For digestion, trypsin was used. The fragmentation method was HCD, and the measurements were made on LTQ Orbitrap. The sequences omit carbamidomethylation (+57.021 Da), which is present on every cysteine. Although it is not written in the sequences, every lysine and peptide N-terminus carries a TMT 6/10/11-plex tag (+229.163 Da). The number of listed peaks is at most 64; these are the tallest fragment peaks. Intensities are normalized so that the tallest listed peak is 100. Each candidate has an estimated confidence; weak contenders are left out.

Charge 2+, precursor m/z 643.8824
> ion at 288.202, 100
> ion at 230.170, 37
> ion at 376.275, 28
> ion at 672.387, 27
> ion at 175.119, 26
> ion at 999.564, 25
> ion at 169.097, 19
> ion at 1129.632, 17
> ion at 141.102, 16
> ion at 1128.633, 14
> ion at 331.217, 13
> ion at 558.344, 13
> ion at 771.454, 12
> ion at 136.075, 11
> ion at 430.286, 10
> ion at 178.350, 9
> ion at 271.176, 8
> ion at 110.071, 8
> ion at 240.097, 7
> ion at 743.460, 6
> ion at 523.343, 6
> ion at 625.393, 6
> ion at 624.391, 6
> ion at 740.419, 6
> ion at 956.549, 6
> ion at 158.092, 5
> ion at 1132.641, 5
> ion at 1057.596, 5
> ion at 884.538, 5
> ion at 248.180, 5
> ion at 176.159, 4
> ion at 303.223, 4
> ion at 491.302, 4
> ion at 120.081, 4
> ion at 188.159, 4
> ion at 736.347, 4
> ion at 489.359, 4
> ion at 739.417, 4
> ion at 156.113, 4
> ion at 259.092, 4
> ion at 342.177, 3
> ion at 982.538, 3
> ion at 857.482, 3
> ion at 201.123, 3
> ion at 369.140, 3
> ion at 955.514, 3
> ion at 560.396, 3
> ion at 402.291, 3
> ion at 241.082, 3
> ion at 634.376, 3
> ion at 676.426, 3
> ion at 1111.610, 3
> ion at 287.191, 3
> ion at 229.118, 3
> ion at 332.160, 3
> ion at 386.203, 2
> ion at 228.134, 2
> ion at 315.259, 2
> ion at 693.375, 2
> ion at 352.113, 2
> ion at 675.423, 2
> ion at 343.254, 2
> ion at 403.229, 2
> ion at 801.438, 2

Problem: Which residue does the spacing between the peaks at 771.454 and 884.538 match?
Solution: gap=113.084; residue=leucine or isoleucine (L/I); residue mass=113.084

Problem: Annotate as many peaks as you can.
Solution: y(1) (175.119); y(2) (288.202); y(3) (403.229); y(7) (857.482); y(8) (956.549); b(1) (331.217); b(2) (430.286); b(3) (558.344); b(4) (672.387); b(5) (771.454); b(6) (884.538); b(7) (999.564); y(1)-NH3 (158.092); y(2)-NH3 (271.176); y(3)-NH3 (386.203); b(7)-NH3 (982.538); a(1) (303.223); a(2) (402.291); a(5) (743.460); internal LD-CO (201.123); internal VQ (228.134); internal LD (229.118); internal VQN (342.177); cleaved tag (230.170)

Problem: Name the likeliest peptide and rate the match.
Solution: TVQNVLDLR (confident, 99%)